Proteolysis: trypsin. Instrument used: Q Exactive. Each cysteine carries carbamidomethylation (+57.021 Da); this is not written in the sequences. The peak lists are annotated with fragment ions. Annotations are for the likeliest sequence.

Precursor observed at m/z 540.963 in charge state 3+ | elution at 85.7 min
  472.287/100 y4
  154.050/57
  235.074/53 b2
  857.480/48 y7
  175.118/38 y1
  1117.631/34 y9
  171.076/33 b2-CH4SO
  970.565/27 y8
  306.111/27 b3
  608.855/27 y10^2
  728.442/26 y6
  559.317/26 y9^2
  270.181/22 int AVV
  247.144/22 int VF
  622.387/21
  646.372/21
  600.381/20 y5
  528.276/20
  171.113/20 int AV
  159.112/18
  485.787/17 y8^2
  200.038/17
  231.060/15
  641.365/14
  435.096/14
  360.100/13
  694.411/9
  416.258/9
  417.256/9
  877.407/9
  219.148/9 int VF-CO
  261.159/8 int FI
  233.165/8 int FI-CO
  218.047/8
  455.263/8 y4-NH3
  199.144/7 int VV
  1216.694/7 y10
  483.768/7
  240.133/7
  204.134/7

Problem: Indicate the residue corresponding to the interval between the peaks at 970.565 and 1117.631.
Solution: That is a gap of 147.066, so it matches phenylalanine (F) (residue mass 147.068).

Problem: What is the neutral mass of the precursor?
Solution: The neutral mass is 1619.867 Da, from (m/z − 1.00728) × 3.

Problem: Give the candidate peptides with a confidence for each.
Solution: SM[Oxidation]AVVFIEQKPVTR
Probability correct: 0.99
Also possible: none close

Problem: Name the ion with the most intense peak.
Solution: The peak at m/z 472.287 is y4: the last 4 residues (PVTR), charge 1+.

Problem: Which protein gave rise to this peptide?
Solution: Protein translocase subunit SecD (secD, Q9HXI1), residues 361 to 374.

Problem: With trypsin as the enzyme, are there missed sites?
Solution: Missed sites: 0.

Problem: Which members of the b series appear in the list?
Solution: b2 and b3.